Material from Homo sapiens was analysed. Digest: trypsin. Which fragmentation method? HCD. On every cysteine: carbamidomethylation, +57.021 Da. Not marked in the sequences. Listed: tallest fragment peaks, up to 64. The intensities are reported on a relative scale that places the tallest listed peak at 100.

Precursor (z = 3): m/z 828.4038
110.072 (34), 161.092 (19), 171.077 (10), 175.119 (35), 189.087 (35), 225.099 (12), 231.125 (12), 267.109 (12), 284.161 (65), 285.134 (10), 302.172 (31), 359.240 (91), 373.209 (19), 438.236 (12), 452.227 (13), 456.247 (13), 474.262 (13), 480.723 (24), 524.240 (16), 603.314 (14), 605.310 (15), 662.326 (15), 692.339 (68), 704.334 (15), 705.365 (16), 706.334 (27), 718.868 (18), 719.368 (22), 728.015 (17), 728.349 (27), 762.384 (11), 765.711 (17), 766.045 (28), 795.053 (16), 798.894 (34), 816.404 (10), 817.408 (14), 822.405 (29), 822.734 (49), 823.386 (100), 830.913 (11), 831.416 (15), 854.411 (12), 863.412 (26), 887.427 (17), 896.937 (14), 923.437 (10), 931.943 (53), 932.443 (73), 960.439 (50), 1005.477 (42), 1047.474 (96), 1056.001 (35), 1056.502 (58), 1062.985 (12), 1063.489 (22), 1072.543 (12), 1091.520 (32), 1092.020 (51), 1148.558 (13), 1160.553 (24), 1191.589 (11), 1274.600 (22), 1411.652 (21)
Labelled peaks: y1 = 175.12; y3 = 359.24; y5 = 605.31; y6 = 692.34; y7 = 823.39; y8 = 960.44; y8^2+ = 480.72; y9 = 1047.47; y9^2+ = 524.24; y10 = 1160.55; y11 = 1274.60; y12 = 1411.65; y12^2+ = 706.33; y14^2+ = 798.89; y15^2+ = 863.41; y16^2+ = 931.94; y18^2+ = 1056.00; y19^2+ = 1091.52; y19^3+ = 728.02; y20^3+ = 765.71; b2 = 189.09; b3 = 302.17; b4 = 373.21; b5 = 474.26; b8 = 887.43; b10 = 1072.54; b12^2+ = 662.33; b13^2+ = 718.87; b14^2+ = 762.38; b15^2+ = 830.91; b18^2+ = 1005.48; b19^2+ = 1062.99; y15-H2O^2+ = 854.41; y16-NH3^2+ = 923.44; b2-H2O = 171.08; b3-H2O = 284.16; b5-H2O = 456.25; b6-H2O = 603.31; a2 = 161.09; precursor-H2O^3+ = 822.41; precursor-NH3^3+ = 822.73; internal SH = 225.10; internal HE = 267.11; internal FH = 285.13; internal HEGK = 452.23; immonium H = 110.07; b13^2+ isotope = 719.37; y19^3+ isotope = 728.35; y20^3+ isotope = 766.05; b15^2+ isotope = 831.42; y16^2+ isotope = 932.44; y18^2+ isotope = 1056.50; b19^2+ isotope = 1063.49; y19^2+ isotope = 1092.02
What it could be:
1) TSLATFHEGKHNISHMSMDIAR | 99%
Precursor mass error: +2.0 ppm
Bond coverage: 18 of 21
Protein: WD repeat and FYVE domain-containing protein 1 (WDFY1, Q8IWB7)
Position in protein: 357-378
Neutral mass: 2482.190 Da
Order not fixed by the main ion series: T1-S2, G9-K10, I20-A21